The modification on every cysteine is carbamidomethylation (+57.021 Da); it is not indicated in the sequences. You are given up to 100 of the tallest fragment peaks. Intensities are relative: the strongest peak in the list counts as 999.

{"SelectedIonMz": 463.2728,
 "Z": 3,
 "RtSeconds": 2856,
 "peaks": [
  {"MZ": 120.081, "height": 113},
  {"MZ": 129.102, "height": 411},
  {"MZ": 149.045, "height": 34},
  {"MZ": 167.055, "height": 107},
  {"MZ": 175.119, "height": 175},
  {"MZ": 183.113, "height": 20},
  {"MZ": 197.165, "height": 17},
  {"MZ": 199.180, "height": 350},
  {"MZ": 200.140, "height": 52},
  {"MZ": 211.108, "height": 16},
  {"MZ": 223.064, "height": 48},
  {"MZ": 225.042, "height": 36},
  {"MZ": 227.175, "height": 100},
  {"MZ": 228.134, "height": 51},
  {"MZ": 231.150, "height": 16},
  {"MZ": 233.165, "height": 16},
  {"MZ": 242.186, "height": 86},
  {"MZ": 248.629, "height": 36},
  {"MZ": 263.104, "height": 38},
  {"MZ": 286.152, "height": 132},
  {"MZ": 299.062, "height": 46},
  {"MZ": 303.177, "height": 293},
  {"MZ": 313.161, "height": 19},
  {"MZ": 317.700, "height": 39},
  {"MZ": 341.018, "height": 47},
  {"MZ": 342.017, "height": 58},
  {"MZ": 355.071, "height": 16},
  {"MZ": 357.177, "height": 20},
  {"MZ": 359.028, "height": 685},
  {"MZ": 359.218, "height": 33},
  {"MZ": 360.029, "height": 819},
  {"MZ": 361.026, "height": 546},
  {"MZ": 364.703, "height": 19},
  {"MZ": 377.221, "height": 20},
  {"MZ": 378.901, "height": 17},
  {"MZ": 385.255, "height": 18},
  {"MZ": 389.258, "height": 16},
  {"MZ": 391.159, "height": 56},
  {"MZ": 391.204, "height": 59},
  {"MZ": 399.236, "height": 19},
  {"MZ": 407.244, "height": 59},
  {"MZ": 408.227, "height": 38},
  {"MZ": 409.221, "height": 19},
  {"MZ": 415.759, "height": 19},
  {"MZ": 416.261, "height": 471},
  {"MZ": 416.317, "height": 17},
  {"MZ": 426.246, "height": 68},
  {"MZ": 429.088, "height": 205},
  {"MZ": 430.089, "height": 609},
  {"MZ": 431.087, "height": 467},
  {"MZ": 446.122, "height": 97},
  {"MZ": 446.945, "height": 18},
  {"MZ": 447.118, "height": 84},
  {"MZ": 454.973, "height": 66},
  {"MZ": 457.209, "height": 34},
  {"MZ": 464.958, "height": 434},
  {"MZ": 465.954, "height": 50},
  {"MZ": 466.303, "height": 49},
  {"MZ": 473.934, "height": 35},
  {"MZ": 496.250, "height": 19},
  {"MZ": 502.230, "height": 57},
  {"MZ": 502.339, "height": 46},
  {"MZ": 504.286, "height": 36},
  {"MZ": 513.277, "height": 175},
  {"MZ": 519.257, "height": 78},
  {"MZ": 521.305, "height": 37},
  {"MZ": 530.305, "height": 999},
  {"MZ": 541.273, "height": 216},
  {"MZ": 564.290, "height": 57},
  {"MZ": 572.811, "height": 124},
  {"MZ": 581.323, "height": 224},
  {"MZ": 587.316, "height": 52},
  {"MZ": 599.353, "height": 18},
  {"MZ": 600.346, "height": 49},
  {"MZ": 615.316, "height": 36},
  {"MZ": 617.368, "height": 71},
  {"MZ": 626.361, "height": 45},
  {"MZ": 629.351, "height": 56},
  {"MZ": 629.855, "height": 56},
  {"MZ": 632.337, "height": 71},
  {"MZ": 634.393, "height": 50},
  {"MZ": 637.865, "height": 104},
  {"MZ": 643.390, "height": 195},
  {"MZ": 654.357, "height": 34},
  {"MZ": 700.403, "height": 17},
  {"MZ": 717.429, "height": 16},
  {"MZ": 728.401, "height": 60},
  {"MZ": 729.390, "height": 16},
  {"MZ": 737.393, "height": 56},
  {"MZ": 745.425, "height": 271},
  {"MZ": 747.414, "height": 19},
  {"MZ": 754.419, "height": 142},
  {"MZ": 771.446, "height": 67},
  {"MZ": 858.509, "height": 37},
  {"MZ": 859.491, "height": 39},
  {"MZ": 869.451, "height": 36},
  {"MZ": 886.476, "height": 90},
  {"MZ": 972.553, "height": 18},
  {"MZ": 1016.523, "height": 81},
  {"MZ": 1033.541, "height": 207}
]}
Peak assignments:
120.081  F immonium
175.119  y(1)
199.180  a(2)
200.140  internal LN-28
227.175  b(2)
228.134  internal LN
242.186  internal LK
263.104  internal FD
286.152  y(2)-17
303.177  y(2)
357.177  internal DQL
364.703  b(6)-17(2+)
389.258  internal LKF
391.159  internal FDQ
399.236  y(3)-17
416.261  y(3)
502.339  b(4)
504.286  internal LKFD
513.277  y(4)-17
519.257  internal KFDQ
530.305  y(4)
572.811  y(9)-17(2+)
581.323  y(9)(2+)
599.353  b(5)-18
617.368  b(5)
626.361  y(5)-17
629.351  y(10)-17(2+)
629.855  y(10)-17(2+) M+1
637.865  y(10)(2+)
643.390  y(5)
717.429  a(6)
728.401  b(6)-17
745.425  b(6)
754.419  y(6)-17
771.446  y(6)
858.509  b(7)
869.451  y(7)-17
886.476  y(7)
972.553  b(8)
1016.523  y(8)-17
1033.541  y(8)
First choice: LLKFDQLNIQR
Confidence: 99%
PTMs: none; Theoretical neutral mass: 1386.7983 Da; Neutral mass: 1386.797 Da; Order not shown by the fragments: none

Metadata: Sample species: Homo sapiens. The proteins underwent trypsin digestion. Fragmentation by HCD.